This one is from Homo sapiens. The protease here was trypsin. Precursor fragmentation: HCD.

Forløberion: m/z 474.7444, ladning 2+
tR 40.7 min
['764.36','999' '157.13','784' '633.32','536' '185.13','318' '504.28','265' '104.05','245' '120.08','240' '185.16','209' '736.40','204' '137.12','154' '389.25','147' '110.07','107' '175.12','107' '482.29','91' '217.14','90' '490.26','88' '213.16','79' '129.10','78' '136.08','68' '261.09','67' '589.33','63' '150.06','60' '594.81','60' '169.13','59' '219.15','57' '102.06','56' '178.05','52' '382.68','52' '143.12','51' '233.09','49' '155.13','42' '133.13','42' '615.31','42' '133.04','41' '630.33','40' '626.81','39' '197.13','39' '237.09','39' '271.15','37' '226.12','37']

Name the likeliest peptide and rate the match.
ALMEDTLR
Posterior probability: 99%

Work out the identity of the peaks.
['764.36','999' [y6] '157.13','784' [a2] '633.32','536' [y5] '185.13','318' [b2] '504.28','265' [y4] '104.05','245' [imm. M] '120.08','240' [?] '185.16','209' [?] '736.40','204' [?] '137.12','154' [?] '389.25','147' [y3] '110.07','107' [?] '175.12','107' [y1] '482.29','91' [?] '217.14','90' [?] '490.26','88' [?] '213.16','79' [?] '129.10','78' [?] '136.08','68' [?] '261.09','67' [internal-ME] '589.33','63' [?] '150.06','60' [?] '594.81','60' [?] '169.13','59' [?] '219.15','57' [?] '102.06','56' [imm. E] '178.05','52' [?] '382.68','52' [y6²⁺] '143.12','51' [?] '233.09','49' [internal-ME-CO] '155.13','42' [?] '133.13','42' [?] '615.31','42' [y5-H2O] '133.04','41' [?] '630.33','40' [?] '626.81','39' [?] '197.13','39' [?] '237.09','39' [?] '271.15','37' [?] '226.12','37' [?]]